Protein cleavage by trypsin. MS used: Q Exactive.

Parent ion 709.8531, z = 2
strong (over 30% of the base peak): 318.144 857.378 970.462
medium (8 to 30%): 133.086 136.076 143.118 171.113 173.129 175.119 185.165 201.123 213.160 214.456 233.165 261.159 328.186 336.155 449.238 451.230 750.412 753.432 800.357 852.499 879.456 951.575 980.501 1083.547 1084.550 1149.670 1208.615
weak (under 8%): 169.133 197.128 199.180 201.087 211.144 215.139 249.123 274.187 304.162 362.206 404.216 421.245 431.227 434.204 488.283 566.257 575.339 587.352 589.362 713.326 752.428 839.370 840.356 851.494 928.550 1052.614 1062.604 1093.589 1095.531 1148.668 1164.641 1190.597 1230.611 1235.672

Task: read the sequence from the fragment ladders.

The precursor is at m/z 709.8531, its charge is 2+, and its neutral mass is 1417.692 Da.

y ions read from the C-terminal end; the starting point is water plus a proton (19.018):
y1 175.119: +156.101 = R
y2 304.162: +129.043 = E
y3 451.230: +147.068 = F
y4 566.257: +115.027 = perhaps D
y5 713.326: +147.069 = F
y6 800.357: +87.031 = S
y7 857.378: +57.021 = G
y8 970.462: +113.084 = L/I
y9 1083.547: +113.085 = L/I
y10 1230.611: +147.064 = F
Mass difference, last y ion to MH+: 188.09 = a gap, perhaps S + T

The b ions, taken from the N-terminus, build up from a proton (1.007):
b(n) 336.155: +335.148 = a gap, left open
b(n) 449.238: +113.083 = L/I

From these steps alone: [gap 188.09]FLLGSF[gap 115.027]FER. Read L as L or I.

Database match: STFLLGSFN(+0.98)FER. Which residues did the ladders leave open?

188.09 = ST (calculated 188.080)
115.027 = N(+0.98) (calculated 115.027)
The whole peptide comes to 1417.688 Da, against 1417.692 measured.

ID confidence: very strong, 99%
Annotation: 175.119 -> y1+; 304.162 -> y2+; 451.230 -> y3+; 566.257 -> y4+; 713.326 -> y5+; 800.357 -> y6+; 857.378 -> y7+; 970.462 -> y8+; 1083.547 -> y9+; 1230.611 -> y10+; 336.155 -> b3+; 449.238 -> b4+; 434.204 -> y3-NH3+; 839.370 -> y7-H2O+; 840.356 -> y7-NH3+; 318.144 -> b3-H2O+; 431.227 -> b4-H2O+; 421.245 -> a4+; 143.118 -> internal LG-CO; 171.113 -> internal LG; 233.165 -> internal FL-CO; 249.123 -> internal TF; 261.159 -> internal FL; 362.206 -> internal TFL; 1084.550 -> y9+ 13C